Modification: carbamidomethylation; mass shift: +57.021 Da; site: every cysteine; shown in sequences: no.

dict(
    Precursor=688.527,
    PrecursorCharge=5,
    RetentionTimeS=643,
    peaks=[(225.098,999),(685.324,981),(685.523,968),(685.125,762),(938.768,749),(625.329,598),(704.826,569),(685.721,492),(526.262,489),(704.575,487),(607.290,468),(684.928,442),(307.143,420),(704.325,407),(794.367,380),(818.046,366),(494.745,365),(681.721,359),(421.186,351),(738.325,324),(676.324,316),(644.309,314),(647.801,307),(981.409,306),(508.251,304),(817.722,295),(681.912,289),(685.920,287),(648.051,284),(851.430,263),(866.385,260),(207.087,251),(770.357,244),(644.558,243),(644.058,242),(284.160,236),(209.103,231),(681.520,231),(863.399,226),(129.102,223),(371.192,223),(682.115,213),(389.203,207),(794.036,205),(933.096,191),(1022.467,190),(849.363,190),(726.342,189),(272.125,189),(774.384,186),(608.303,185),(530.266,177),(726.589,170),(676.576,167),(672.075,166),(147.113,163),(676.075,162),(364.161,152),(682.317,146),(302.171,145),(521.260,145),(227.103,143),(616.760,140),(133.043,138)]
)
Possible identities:
* HSTTVVPEHAAHQGATRPSLENHDQMSVNCK	high
Mods: only the fixed ones
Elemental formula: C141H224N48O49S2
Backbone bonds with an ion: 17 of 30
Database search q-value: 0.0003
Protein match: Endoribonuclease Dicer (Dicer1, Q8R418)
Precursor neutral mass: 3437.599 Da
Matched peaks: y1 147.11; y2 307.14; y3 421.19; y5 607.29; y6 738.33; y7 866.39; y8 981.41; y10²⁺ 616.76; y18²⁺ 1022.47; y20³⁺ 770.36; y21³⁺ 794.04; y22³⁺ 817.72; y23³⁺ 863.40; y25³⁺ 938.77; b2 225.10; b5 526.26; b6 625.33; b8 851.43; b9²⁺ 494.75; b10²⁺ 530.27; b22³⁺ 774.38; y1-H2O 129.10; y7-NH3 849.36; b2-H2O 207.09; b5-H2O 508.25; b10-H2O²⁺ 521.26; p-H2O⁵⁺ 684.93; p-NH3⁵⁺ 685.13; internal-HA 209.10; internal-PE 227.10; internal-TTV-H2O 284.16; internal-TTV 302.17; internal-PEH 364.16; internal-STTV 389.20; C(cam) immonium 133.04; p-NH3⁵⁺ isotope 685.32; p-NH3⁵⁺ 2nd isotope 685.52; p-NH3⁵⁺ 3rd isotope 685.72; y21³⁺ isotope 794.37

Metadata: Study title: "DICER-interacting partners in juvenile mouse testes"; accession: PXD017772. The specimen is from Mus musculus. Sample conditions: material: testis lysate; time: 17-18 days postpartum; treatment: anti-DICER immunoprecipitation; extract: immunoprecipitate, on-bead trypsin digest. Enzyme: trypsin. Mass spectrometer: Q Exactive HF-X. Fragmentation method: HCD.